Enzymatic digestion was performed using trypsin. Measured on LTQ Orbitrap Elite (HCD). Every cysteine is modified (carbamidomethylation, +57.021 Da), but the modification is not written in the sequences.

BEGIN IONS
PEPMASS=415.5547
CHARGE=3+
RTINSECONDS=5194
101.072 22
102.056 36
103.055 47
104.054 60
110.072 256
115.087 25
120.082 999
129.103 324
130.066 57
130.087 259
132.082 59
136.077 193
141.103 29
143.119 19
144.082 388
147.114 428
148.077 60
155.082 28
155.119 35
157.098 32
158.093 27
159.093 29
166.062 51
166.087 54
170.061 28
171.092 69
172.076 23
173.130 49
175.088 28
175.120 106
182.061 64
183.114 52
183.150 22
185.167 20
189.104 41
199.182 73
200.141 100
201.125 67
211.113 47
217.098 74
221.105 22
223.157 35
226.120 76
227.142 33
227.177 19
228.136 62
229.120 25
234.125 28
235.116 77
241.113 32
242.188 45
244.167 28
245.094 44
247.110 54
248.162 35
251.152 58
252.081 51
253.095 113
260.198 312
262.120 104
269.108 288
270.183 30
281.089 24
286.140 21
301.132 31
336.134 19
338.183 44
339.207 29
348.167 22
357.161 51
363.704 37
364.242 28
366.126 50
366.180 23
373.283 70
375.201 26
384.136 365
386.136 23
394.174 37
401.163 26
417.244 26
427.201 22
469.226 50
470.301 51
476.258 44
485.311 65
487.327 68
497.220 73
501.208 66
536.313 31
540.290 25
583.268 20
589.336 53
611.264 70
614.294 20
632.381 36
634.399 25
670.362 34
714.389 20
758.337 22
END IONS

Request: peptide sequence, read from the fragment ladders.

At charge 3+, a precursor m/z of 415.5547 gives a neutral mass of 1243.642 Da.

y ions read from the C-terminal end; the starting point is water plus a proton (19.018):
y1 147.114: +128.096 = K
y2 260.198: +113.084 = L/I
y3 373.283: +113.085 = L/I
y4 487.327: +114.044 = N
y5 634.399: +147.072 = F
Remainder from the last y ion to MH+: 610.25 = residues left unassigned

Reading from the N-terminal end, the b series starts at a proton (1.007):
b2 269.108: +268.101 = possibly H + M
b3 384.136: +115.028 = D
b4 497.220: +113.084 = L/I
b5 611.264: +114.044 = N
b6 758.337: +147.073 = F

Together the steps give <268.101>DLNFNLLK, with each open stretch written as its mass. L stands for leucine or isoleucine, which have the same mass.

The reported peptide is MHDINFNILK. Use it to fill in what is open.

- MH: calculated 268.099, observed 268.101
Calculated mass 1243.638 Da; observed 1243.642 Da.

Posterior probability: 0.99
Assigned peaks: 104.054 (immonium M); 110.072 (immonium H); 120.082 (immonium F); 129.103 (y1-H2O); 130.087 (y1-NH3); 147.114 (y1); 199.182 (internal-IL-CO); 200.141 (internal-IN-CO); 201.125 (internal-DI-CO); 227.177 (internal-IL); 228.136 (internal-IN); 229.120 (internal-DI); 234.125 (internal-NF-CO); 241.113 (a2); 242.188 (y2-H2O); 244.167 (y4^2); 253.095 (internal-HD); 260.198 (y2); 262.120 (internal-NF); 269.108 (b2); 366.126 (b3-H2O); 366.180 (internal-HDI); 373.283 (y3); 384.136 (b3); 469.226 (a4); 470.301 (y4-NH3); 487.327 (y4); 497.220 (b4); 583.268 (a5); 611.264 (b5); 634.399 (y5); 758.337 (b6)